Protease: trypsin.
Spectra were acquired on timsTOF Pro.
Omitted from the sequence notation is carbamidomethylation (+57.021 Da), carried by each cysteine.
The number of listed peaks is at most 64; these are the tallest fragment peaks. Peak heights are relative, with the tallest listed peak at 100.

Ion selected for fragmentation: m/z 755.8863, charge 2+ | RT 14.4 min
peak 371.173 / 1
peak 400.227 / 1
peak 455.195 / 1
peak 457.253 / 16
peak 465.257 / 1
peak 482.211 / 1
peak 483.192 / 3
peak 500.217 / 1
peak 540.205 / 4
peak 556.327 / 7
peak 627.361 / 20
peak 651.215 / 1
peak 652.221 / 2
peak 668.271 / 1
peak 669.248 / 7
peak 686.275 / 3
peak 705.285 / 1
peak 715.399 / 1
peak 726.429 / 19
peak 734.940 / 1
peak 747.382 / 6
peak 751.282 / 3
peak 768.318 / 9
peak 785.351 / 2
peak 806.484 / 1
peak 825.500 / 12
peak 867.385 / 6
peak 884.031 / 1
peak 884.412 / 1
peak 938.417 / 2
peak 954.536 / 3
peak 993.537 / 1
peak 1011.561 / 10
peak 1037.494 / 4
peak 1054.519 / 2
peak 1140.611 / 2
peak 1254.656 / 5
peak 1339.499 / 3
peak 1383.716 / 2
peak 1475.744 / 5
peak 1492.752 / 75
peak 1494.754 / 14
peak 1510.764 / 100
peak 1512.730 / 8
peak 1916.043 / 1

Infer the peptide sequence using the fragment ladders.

Neutral precursor mass: 1509.758 Da, from m/z 755.8863 at charge 2+.

The y-ion series, read from the C-terminus, with a start of 19.018 (water plus a proton):
y ion 400.227: +381.209 = residues left unassigned
y ion 457.253: +57.026 = G
y ion 556.327: +99.074 = V
y ion 627.361: +71.034 = A
y ion 726.429: +99.068 = V
y ion 825.500: +99.071 = V
y ion 954.536: +129.036 = E
y ion 1011.561: +57.025 = G
y ion 1140.611: +129.050 = E
y ion 1254.656: +114.045 = N
How far from the last y ion to MH+? 256.11 = a gap consistent with Q + Q

b fragments, read from the N-terminus, starting with one proton (1.007):
b ion 371.173: +370.166 = residues left unassigned
b ion 500.217: +129.044 = E
b ion 686.275: +186.058 = possibly A + D, or E + G
b ion 785.351: +99.076 = V
b ion 884.412: +99.061 = V
b ion 1054.519: +170.107 = possibly A + V, or G + L/I

Sequence with mass gaps: <256.11>NEGEVVAVG<381.209>.

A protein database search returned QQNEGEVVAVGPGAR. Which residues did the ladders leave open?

Gap 256.11 -> QQ (256.117)
Gap 381.209 -> PGAR (381.212)
Calculated mass 1509.754 Da; observed 1509.758 Da.

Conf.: 99%
Ion assignments:
precursor 1510.764
y(7) 627.361
y(8) 726.429
y(5) 457.253
y(9) 825.500
y(11) 1011.561
b(7)-NH3 768.318
b(6)-NH3 669.248
y(6) 556.327
b(8)-NH3 867.385
precursor-NH3²⁺ 747.382
y(13) 1254.656
b(10)-NH3 1037.494
b(5)-NH3 540.205
b(6) 686.275
b(4)-NH3 483.192
y(10) 954.536
b(10) 1054.519
b(7) 785.351
b(9)-NH3 938.417
y(12) 1140.611
b(8) 884.412
y(4) 400.227
b(3) 371.173
b(4) 500.217
b(4)-H2O 482.211
y(11)-H2O 993.537
b(6)-H2O 668.271